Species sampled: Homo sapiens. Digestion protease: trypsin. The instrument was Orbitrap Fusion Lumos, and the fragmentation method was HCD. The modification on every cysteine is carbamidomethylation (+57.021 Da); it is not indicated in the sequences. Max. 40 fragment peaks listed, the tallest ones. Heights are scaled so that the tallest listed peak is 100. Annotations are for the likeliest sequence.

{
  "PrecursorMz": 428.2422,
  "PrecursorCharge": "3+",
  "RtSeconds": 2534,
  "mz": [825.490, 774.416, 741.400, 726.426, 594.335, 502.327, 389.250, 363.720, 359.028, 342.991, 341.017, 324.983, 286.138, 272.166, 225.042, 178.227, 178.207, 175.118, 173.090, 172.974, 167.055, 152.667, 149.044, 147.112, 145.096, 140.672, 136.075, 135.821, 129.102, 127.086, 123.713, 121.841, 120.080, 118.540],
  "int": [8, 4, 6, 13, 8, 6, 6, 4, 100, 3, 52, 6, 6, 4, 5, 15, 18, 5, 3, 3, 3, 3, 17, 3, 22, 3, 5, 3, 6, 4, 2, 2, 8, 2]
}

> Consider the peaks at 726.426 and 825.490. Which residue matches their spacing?
Peak-to-peak difference 99.064; matches valine (V), residue mass 99.068.

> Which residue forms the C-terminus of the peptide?
K, that is, lysine.

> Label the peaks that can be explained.
147.112 y1; 389.250 y2; 502.327 y3; 726.426 y5; 363.720 y5(2+); 825.490 y6; 173.090 b2; 129.102 y1-18; 145.096 a2

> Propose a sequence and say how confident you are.
1. TADGIVSHLK[GG]K, probability 99%

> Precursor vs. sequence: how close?
From the calculated m/z, 428.2420, an error of +0.5 ppm follows.

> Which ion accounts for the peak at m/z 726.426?
m/z 726.426 is due to y5, that is, the last 5 residues (SHLKK), charge 1+.

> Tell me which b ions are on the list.
b2.